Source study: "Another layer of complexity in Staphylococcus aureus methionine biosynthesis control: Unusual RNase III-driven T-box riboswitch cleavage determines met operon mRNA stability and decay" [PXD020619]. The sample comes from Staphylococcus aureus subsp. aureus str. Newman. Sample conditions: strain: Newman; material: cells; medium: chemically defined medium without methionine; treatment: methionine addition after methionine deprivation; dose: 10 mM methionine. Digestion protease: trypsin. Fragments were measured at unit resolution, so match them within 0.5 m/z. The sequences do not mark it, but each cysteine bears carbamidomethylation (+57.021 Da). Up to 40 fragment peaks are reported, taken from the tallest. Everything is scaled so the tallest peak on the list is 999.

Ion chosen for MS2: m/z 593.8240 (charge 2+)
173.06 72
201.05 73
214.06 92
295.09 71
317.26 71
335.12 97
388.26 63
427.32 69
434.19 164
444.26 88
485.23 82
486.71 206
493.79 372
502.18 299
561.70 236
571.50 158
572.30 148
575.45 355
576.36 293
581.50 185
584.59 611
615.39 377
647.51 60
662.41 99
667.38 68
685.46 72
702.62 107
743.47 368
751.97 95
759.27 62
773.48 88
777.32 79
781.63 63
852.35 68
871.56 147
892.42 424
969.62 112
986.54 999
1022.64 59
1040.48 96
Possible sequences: {"TVDQQINAAVK": "99%"}
Formula: C50H87N15O18
Calculated monoisotopic mass: 1185.6354 Da
Share of listed intensity explained: 57%
Bonds covered: 8 of 10
From protein: Probable transglycosylase IsaA (isaA, A6QK59)
Position in protein: 211-221
Species: Staphylococcus aureus
Observed mass: 1185.633 Da
Cleavage: one end was not made by the enzyme
Interpreted peaks:
- 986.54: y9
- 584.59: precursor-H2O^2+
- 615.39: y6
- 493.79: y9^2+
- 743.47: y7
- 502.18: y5
- 572.30: b5
- 871.56: y8
- 1040.48: b10
- 444.26: b4
- 201.05: b2
- 173.06: a2
- 685.46: b6
- 317.26: y3
- 427.32: b4-NH3
- 852.35: b8-H2O
- 667.38: b6-H2O
- 388.26: y4
- 1022.64: b10-H2O